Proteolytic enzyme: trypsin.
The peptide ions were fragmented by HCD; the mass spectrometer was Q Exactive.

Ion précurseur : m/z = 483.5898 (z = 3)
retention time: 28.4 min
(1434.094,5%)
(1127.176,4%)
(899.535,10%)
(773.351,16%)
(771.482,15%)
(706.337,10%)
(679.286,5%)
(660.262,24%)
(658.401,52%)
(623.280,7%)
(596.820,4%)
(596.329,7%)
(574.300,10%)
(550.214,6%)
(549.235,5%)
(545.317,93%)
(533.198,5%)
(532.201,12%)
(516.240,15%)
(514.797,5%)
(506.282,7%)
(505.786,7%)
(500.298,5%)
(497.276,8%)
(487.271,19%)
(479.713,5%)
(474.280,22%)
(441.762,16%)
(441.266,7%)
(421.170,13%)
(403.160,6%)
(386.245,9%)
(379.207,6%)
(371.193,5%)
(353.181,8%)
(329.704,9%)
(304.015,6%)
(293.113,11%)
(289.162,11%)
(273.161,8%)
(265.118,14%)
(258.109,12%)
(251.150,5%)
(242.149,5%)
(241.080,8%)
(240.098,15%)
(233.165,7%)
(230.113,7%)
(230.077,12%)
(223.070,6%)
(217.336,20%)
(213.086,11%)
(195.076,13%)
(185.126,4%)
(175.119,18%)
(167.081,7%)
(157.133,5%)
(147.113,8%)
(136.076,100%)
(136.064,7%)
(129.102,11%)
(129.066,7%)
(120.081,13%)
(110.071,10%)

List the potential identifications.
QEYEQLIAK(cam)NR
Conf.: probable

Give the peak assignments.
136.076: Y immonium
157.133: int. IA-CO
175.119: y1
185.126: int. IA
230.113: a2
240.098: b2-H2O
241.080: b2-NH3
242.149: int. QL
258.109: b2
265.118: int. EY-CO
273.161: y4^2+
289.162: y2
293.113: int. EY
329.704: y5^2+
353.181: int. EQL-H2O
371.193: int. EQL
386.245: y6^2+
403.160: b3-H2O
421.170: b3
441.762: y7-NH3^2+
474.280: y3
505.786: y8-H2O^2+
506.282: y8-NH3^2+
514.797: y8^2+
532.201: b4-H2O
545.317: y4
550.214: b4
596.329: y9^2+
658.401: y5
660.262: b5-H2O
771.482: y6
773.351: b6-H2O
899.535: y7

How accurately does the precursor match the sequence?
The m/z should be 483.5879 in theory, so the error is +3.9 ppm.

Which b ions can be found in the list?
b2, b3 and b4.

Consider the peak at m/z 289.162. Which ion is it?
m/z 289.162 corresponds to y2, i.e. the last 2 residues (NR), charge 1+.

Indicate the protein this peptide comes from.
Keratin, type I cytoskeletal 9 (KRT9, P35527), residues 328 to 338.